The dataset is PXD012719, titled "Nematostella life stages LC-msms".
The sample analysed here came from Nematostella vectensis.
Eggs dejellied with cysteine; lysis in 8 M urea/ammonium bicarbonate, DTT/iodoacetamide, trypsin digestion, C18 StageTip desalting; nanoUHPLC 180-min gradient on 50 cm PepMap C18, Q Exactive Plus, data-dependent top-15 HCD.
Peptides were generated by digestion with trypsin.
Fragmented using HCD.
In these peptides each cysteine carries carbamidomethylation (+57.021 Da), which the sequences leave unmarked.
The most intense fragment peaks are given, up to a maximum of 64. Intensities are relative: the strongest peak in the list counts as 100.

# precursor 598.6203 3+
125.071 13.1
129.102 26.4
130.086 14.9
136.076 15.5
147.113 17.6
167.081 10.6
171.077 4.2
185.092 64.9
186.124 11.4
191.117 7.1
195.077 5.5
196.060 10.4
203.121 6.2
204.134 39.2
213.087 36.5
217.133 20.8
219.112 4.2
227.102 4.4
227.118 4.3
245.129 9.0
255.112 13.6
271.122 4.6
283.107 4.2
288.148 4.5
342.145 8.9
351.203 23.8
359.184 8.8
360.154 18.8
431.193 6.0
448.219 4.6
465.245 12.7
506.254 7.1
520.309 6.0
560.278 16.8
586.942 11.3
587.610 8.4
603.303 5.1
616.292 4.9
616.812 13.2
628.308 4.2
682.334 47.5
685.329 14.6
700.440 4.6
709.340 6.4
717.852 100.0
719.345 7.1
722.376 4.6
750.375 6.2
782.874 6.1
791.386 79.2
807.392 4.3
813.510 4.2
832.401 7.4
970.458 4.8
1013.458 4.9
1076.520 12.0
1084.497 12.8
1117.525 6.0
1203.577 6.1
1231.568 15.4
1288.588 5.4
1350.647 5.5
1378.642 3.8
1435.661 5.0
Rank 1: DPFAMRPFFGYNFGK - 99%
Modifications: none
Molecular formula: C87H116N20O20S
Error: -0.3 ppm
Cleavages seen: 13 of 14
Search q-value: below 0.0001
Assigned peaks: [(129.102, "y1-H2O"), (130.086, "y1-NH3"), (136.076, "imm(Y)"), (147.113, "y1"), (185.092, "a2"), (186.124, "y2-H2O"), (191.117, "internal FA-CO"), (195.077, "b2-H2O"), (204.134, "y2"), (213.087, "b2"), (217.133, "internal PF-CO"), (219.112, "internal FA"), (245.129, "internal PF"), (288.148, "internal MR"), (342.145, "b3-H2O"), (351.203, "y3"), (359.184, "internal AMR"), (360.154, "b3"), (431.193, "b4"), (448.219, "y4-NH3"), (465.245, "y4"), (506.254, "internal FAMR"), (560.278, "y14+++"), (603.303, "internal PFAMR"), (616.812, "y10++"), (628.308, "y5"), (682.334, "y11++"), (685.329, "y6"), (709.340, "y12-NH3++"), (717.852, "y12++"), (782.874, "y13-NH3++"), (791.386, "y13++"), (832.401, "y7"), (1076.520, "y9")]